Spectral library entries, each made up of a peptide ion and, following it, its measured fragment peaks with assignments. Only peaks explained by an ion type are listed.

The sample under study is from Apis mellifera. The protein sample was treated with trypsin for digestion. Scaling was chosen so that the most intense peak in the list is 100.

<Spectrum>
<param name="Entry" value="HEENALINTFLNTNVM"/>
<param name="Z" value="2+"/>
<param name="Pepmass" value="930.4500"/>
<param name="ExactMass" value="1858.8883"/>
<mz_values>86.099 120.083 249.122 267.111 363.173 429.208 447.179 476.258 510.205 691.339 694.315 740.376 749.378 779.407 807.428 921.451 1005.496 1169.565 1265.583 1396.667 1611.790</mz_values>
<intensity_values>53 100 25 26 14 20 43 21 23 24 25 45 29 17 61 33 15 36 22 21 19</intensity_values>
<annotation>"immonium L/I" "immonium F" "y2" "b2" "y3" "internal-NTNV" "y4-NH3" "internal-INTF" "b4" "y6" "b6" "b13-H2O++" "b13++" "a7" "b7" "b8" "b9-NH3" "b10" "b11-NH3" "b12" "b14"</annotation>
</Spectrum>
Match probability: 0.99